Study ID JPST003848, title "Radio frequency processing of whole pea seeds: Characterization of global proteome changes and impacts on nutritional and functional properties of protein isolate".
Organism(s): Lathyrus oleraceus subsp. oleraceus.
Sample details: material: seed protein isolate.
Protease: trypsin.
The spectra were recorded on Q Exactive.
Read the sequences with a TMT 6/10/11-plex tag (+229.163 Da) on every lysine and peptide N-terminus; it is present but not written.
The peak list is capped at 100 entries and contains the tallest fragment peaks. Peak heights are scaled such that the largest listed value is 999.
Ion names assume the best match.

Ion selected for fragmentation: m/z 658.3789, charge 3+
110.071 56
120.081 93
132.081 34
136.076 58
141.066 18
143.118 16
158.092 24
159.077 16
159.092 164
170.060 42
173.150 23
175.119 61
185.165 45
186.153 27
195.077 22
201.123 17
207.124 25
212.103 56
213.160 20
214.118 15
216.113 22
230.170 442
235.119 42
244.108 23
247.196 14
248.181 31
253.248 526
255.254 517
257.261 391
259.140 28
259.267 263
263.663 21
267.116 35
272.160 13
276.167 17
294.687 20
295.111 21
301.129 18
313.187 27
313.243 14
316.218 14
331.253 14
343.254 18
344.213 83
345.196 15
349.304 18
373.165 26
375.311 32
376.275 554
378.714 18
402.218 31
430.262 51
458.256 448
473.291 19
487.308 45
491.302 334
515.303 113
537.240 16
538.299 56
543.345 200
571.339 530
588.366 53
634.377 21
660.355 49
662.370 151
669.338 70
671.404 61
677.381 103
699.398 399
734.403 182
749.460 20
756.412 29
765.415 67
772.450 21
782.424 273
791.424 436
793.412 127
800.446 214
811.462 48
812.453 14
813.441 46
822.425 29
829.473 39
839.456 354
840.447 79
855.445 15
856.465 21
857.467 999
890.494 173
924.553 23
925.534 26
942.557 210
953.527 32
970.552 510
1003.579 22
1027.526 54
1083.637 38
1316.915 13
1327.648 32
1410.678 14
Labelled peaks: b6 (857.467) | y1 (376.275) | b3 (571.339) | b7 (970.552) | b2 (458.256) | intact tag (230.170) | y5 (791.424) | b4 (699.398) | b6-H2O (839.456) | y2 (491.302) | b5 (800.446) | a7 (942.557) | a3 (543.345) | y4 (734.403) | y6 (890.494) | Imm-W (159.092) | y3 (677.381) | b1 (344.213) | b6-NH3 (840.447) | a4 (671.404) | a2 (430.262) | y3-NH3 (660.355) | int. IV-CO (185.165) | a6 (829.473) | b8 (1083.637) | b7-NH3 (953.527) | int. GW (244.108) | y7 (1003.579) | int. GW-CO (216.113) | a5 (772.450) | int. IV (213.160) | y2-H2O (473.291) | int. GGW (301.129) | int. TG-H2O (141.066) | int. TG (159.077) | int. VGG (214.118) | a1 (316.218) | int. TGL (272.160)
Putative peptide: NNLQTGLIVGGWDK, probability 0.99
Chemical formula: C83[13C]8H147N21[15N]2O25
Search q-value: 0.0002
Protein: Proteasome subunit beta (KIW84_050865, A0A9D4WIJ8)
Protein positions: 105-118
Protein's organism: Pisum sativum
Likely also present: DGIFMPHWNM[+15.9949]NANSVMYVTR, 4+, precursor 657.82. Ions: y1 (175.119) | y2 (276.167) | b2 (402.218) | b3 (515.303) | y4 (538.299) | b4 (662.370) | y5 (669.338) | b5 (793.412) | b7 (1027.526) | b9 (1327.648)